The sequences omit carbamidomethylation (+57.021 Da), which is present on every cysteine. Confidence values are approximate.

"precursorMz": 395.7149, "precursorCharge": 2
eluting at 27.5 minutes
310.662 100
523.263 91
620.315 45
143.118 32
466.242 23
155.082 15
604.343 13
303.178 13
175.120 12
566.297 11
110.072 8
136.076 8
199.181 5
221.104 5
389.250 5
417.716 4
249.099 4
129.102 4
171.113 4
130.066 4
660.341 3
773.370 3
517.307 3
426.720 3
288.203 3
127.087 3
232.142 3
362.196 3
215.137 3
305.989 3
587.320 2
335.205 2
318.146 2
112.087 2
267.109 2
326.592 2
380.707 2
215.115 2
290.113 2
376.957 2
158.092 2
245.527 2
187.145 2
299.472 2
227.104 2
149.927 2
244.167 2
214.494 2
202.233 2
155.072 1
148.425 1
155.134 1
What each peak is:
175.12,y1
232.14,y2
303.18,y3
466.24,y4
523.26,y5
620.32,y6
310.66,y6^2
171.11,b2
158.09,y1-NH3
215.12,y2-NH3
143.12,a2
127.09,PG-CO internal
155.08,PG internal
318.15,PGY internal
112.09,immonium R-NH3
136.08,immonium Y
Proposed peptide: GLPGYAGR, 0.99
Error: +2.4 ppm
Observed mass: 789.415 Da

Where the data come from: Origin (species): Homo sapiens. Cleavage enzyme: trypsin. Fragmentation was done with HCD.